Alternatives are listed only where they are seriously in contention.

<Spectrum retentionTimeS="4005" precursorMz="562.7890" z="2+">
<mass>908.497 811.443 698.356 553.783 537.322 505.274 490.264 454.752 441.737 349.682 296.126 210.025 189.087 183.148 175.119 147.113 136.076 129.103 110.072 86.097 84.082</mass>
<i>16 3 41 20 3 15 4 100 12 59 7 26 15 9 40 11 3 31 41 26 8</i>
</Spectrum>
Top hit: DTPLHASIDR
ID confidence: 0.85
Not ruled out: DTPLHASLDR (prob. 0.10)
These differ only by I and L, which have the same mass.
Molecular formula: C47H77N15O17 | Theoretical neutral mass: 1123.5622 Da | Error: +1.1 ppm | Matched intensity: 79% | Cleavages seen: 6 of 9 | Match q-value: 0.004 | From protein: Mannose-6-phosphate isomerase (PP_4860, Q88DG5) | Taxon: Pseudomonas putida | Measured neutral mass: 1123.563 Da
Peak identities, taking the likeliest candidate: [(86.097, "imm L/I"), (110.072, "imm H"), (175.119, "y1"), (189.087, "a2"), (296.126, "b3-H2O"), (349.682, "y6^2"), (454.752, "y8^2"), (490.264, "y4"), (505.274, "y9^2"), (553.783, "p-H2O^2"), (698.356, "y6"), (811.443, "y7"), (908.497, "y8")]

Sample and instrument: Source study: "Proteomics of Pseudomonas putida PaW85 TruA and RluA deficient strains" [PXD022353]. The specimen is from Pseudomonas putida KT2440. Conditions of this sample: strain: PaW85 (KT2440 isogenic); material: whole cells; genotype: wild type; medium: M9 glucose + casamino acids; time: mid-log phase. Proteins were proteolysed with trypsin. The instrument in this experiment was LTQ Orbitrap XL.